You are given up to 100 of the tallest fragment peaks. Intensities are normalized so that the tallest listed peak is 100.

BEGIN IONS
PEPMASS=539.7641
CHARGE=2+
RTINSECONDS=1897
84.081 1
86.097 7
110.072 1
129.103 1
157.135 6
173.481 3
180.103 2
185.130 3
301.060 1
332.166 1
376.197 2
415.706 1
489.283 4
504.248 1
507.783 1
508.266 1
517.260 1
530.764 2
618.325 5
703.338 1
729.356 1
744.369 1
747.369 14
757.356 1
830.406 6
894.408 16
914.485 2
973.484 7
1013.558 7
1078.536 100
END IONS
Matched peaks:
y3 +NRS: 376.20
y4 +L: 489.28
y5 +E: 618.33
y6 +E: 747.37
y7 +M(ox): 894.41
y8^2 +L: 504.25
b2 +AL: 185.13
b3 +M(ox): 332.17
b6 +EEL: 703.34
b8 +NR: 973.48
y6-18: 729.36
y7-64: 830.41
a2: 157.14
prec-18^2: 530.76
imm L/I: 86.10
Proposed peptide: ALM(ox)EELNRS
Confidence: 99%
Next best: none close
Molecular formula: C43H75N13O17S
Calculated mass: 1077.5125 Da
Error: +1.1 ppm
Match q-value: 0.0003

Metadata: Species: Homo sapiens. The peptides were measured without protease digestion. For these measurements the instrument was Orbitrap Fusion.